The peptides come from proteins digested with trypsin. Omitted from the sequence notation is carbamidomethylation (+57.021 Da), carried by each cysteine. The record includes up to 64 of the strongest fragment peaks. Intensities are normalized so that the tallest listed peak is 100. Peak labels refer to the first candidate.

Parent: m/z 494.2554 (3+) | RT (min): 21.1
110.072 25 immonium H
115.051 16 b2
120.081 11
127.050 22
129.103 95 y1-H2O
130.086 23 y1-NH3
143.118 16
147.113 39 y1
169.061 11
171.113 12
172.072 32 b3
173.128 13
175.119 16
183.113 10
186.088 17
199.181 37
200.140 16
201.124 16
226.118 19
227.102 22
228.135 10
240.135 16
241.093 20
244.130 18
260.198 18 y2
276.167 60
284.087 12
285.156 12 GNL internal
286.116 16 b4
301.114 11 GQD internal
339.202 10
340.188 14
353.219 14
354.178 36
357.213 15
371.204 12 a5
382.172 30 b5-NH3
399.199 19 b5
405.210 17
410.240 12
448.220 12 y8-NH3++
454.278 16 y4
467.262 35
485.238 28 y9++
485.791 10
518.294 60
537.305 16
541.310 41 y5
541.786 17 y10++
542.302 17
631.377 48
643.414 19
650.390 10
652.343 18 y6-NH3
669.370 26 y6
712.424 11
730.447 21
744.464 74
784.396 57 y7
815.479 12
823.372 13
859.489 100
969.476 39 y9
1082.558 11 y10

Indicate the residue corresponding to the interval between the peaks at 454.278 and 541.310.
Between the peaks lies a gap of 87.032, matching serine (S), for which the residue mass is 87.032.

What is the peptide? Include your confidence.
GGGNLLGQDQSGHIK
P(correct): 99%

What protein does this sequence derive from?
Transcription-repair-coupling factor (mfd, O26066, Helicobacter pylori), residues 834 to 848.

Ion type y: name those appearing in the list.
y1, y2, y4, y5, y6, y7, y9 and y10.

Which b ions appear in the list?
b2, b3, b4 and b5.